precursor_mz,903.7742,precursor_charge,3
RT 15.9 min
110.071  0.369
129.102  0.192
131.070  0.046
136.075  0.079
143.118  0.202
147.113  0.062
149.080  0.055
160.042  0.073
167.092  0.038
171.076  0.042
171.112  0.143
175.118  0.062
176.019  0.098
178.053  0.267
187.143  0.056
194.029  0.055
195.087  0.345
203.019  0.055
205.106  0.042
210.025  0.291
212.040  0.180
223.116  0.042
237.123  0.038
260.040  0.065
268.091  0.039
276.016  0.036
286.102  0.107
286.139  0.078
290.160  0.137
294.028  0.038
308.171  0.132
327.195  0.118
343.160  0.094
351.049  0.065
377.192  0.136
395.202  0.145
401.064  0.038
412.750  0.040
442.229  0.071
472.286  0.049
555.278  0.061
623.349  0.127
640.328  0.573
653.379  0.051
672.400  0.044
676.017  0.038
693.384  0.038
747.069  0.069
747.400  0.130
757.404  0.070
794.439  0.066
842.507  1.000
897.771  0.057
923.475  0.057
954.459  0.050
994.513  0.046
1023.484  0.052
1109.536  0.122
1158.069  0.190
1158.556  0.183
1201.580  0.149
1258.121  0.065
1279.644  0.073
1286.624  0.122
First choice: HGLSPATPIQGC(+57.02)SGPPGSPEEPPRQR 90%
Mods: carbamidomethylation on C12; Chemical formula: C114H181N37O38S; Monoisotopic mass: 2708.3089 Da; Mass error: -3.0 ppm; Bond coverage: 8 of 25; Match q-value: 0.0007; Taxon: Mus musculus
Peaks accounted for: 110.071 (imm. H), 195.087 (b_2), 1158.069 (y_22++), 1201.580 (y_23++), 395.202 (b_4), 290.160 (b_3-H2O), 377.192 (b_4-H2O), 308.171 (b_3), 1109.536 (y_21++), 1286.624 (y_25++), 327.195 (y_5++), 1258.121 (y_24++), 175.118 (y_1), 897.771 (precursor-H2O+++), 1023.484 (y_19++), 653.379 (y_5), 167.092 (a_2)

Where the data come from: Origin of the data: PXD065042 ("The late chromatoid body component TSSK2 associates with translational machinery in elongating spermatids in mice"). The sample was taken from Mus musculus. Sample conditions: strain: C57BL/6; material: testis lysate; treatment: anti-TSSK2 immunoprecipitation; extract: co-immunoprecipitation on Protein G beads. Peptides were generated by digestion with trypsin. Mass spectrometer: Q Exactive HF. Fragmentation method: HCD.